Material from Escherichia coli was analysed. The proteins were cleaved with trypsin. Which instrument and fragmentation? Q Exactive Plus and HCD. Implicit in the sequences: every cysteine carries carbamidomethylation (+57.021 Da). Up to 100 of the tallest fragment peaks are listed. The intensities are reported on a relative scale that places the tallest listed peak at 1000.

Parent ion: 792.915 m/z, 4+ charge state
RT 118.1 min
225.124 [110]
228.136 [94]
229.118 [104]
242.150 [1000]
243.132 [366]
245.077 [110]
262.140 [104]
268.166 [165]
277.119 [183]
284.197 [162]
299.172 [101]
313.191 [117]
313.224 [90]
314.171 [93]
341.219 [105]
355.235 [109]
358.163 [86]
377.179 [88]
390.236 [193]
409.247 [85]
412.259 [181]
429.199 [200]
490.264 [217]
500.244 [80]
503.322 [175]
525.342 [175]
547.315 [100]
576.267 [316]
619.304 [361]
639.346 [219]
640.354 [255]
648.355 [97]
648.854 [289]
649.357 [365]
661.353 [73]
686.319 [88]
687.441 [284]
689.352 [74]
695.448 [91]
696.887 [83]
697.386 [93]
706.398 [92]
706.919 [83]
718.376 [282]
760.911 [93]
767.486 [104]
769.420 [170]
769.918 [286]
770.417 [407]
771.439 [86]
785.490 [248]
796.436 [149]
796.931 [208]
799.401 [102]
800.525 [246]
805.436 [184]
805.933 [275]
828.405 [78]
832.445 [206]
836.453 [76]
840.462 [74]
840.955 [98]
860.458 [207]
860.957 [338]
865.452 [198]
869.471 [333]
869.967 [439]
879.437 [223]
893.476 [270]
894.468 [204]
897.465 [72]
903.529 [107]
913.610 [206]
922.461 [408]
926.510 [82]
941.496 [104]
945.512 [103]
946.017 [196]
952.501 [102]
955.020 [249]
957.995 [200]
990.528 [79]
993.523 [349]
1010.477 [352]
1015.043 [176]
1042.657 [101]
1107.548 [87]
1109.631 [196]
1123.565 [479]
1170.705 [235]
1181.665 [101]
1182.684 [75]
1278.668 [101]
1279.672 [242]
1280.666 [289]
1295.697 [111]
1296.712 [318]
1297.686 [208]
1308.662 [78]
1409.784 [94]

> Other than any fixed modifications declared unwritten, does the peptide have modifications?
The answer is no.

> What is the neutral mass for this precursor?
It comes to 3167.631 Da, via (m/z − 1.00728) × 4.

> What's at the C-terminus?
Lysine (K)

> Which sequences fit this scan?
EAIFEGHIMLLEDEELEQEIIALIKDK
Probability correct: 98%

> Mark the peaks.
y2 = 262.140; y3 = 390.236; y4 = 503.322; y6 = 687.441; y7 = 800.525; y8 = 913.610; y9 = 1042.657; y10 = 1170.705; y12^2 = 706.919; y13^2 = 771.439; y15^2 = 893.476; y16^2 = 957.995; y22^3 = 860.458; y24^3 = 952.501; b3 = 314.171; b8-H2O = 879.437; b9-H2O = 1010.477; b10-H2O = 1123.565

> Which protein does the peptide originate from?
Phosphoenolpyruvate-protein phosphotransferase (ptsI, P08839), residues 70 to 96.

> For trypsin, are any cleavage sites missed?
1; cleavage was missed after K25.